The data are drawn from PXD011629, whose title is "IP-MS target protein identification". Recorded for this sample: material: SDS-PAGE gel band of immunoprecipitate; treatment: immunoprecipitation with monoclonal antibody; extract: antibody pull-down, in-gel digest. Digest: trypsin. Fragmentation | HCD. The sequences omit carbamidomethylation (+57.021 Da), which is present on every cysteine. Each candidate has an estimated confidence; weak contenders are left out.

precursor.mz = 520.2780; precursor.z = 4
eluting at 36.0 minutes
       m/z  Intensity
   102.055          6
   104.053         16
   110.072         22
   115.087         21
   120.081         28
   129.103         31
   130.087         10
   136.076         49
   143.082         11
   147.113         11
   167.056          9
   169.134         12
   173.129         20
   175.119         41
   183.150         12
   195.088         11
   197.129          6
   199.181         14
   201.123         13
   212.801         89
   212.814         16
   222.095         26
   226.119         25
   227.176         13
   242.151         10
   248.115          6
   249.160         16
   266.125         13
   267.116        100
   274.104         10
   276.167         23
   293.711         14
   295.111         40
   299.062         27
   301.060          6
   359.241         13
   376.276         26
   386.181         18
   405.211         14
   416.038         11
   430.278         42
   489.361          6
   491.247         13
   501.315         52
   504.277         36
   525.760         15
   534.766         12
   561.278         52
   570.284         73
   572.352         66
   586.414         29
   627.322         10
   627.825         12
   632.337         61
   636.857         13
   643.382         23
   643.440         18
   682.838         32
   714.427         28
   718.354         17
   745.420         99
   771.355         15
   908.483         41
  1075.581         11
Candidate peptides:
#1 HGAPSPSHPISAPQAAAAAALR	0.99
Modifications: none
Chemical formula: C90H144N30O27
Theoretical neutral mass: 2077.0817 Da
Intensity explained: 35%
Protein match: Nuclear pore complex protein Nup214 (NUP214, P35658)
Order not shown by the fragments: H1-G2, P4-H8, P9-I10, P13-Q14, A20-L21
Peak labels:
110.072: imm(H)
175.119: y1
195.088: b2
226.119: GAP internal
248.115: b3-H2O
266.125: b3
359.241: y3
386.181: b8(2+)
430.278: y4
491.247: b10(2+)
501.315: y5
525.760: b11-H2O(2+)
534.766: b11(2+)
561.278: b12-H2O(2+)
570.284: b12(2+)
572.352: y6
682.838: b14(2+)
714.427: y8
718.354: b15(2+)
771.355: b8